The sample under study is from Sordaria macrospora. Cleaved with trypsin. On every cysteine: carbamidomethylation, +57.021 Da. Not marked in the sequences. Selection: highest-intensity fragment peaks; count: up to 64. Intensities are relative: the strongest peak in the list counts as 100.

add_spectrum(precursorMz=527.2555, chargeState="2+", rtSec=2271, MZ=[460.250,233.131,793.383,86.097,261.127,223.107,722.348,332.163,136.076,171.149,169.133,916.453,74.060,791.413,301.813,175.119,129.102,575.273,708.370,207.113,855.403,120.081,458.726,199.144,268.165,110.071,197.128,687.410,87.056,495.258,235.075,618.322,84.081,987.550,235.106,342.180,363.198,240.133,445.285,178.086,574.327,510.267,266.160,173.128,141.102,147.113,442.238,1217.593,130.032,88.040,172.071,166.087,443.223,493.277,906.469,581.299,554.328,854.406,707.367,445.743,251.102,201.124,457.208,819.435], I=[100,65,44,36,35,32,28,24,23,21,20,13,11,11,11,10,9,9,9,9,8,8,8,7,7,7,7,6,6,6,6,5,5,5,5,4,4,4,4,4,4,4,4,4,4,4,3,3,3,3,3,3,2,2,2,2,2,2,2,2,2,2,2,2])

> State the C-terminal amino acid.
R = arginine.

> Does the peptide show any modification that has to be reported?
Yes (oxidation on M1).

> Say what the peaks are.
y1+ 175.119
y3+ 363.198
y4+ 460.250
y5+ 575.273
y6+ 722.348
y7+ 793.383
y8+ 906.469
b2+ 261.127
b3+ 332.163
y4-H2O+ 442.238
y4-NH3+ 443.223
b2-CH4SO+ 197.128
b3-CH4SO+ 268.165
a2+ 233.131
p-CH4SO++ 495.258
imm T 74.060
imm L/I 86.097
imm D 88.040
imm F 120.081

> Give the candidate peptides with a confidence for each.
M(ox)LAFDPTSR - 99%

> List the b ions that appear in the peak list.
b2 and b3.

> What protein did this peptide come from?
Mitogen-activated protein kinase (mak1, A0A8S8ZXR9), residues 294 to 302.

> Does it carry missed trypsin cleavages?
No.